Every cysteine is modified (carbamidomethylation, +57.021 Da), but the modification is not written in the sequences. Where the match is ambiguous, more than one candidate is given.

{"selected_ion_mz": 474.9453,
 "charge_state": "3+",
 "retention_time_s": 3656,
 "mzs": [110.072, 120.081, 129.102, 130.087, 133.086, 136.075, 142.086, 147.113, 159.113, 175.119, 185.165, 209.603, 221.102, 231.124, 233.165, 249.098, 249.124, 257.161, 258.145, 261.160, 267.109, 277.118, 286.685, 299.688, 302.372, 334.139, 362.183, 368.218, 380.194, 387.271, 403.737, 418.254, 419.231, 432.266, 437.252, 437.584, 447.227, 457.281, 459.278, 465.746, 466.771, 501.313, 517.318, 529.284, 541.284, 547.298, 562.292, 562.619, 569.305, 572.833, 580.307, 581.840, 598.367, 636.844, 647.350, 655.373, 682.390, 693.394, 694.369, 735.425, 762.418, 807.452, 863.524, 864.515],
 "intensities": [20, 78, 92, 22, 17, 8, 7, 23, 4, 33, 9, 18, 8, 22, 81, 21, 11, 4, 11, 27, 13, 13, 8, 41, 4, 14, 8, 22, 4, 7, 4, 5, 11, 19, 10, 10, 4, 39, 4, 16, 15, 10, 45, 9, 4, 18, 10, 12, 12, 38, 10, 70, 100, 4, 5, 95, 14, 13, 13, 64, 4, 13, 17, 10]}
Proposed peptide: IFEGIKHPNLVR, confident, 99%
Modifications: none | Elemental formula: C66H107N19O16 | Mass error: -0.2 ppm | Explained intensity: 62% | Backbone bonds with an ion: 10 of 11 | Taxon: Homo sapiens | Observed mass: 1421.814 Da | Stretches of unproven order: L10-V11
Fragment ions:
Imm-H	110.07
Imm-F	120.08
y1	175.12
a2	233.17
int(FE-CO)	249.12
y2-NH3	257.16
b2	261.16
int(FE)	277.12
y5 2+	299.69
int(FEG)	334.14
y6 2+	368.22
y3	387.27
a4	419.23
y7 2+	432.27
y11 3+	437.25
y11 3+ isotope	437.58
b4	447.23
y4	501.31
y9 2+	517.32
y10-H2O 2+	572.83
y10 2+	581.84
y5	598.37
y11 2+	655.37
y6	735.43
b7-H2O	807.45
y7	863.52

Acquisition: Biological source: Homo sapiens. Sample conditions: material: cultured breast cancer cells. Digested with trypsin. These are HCD spectra.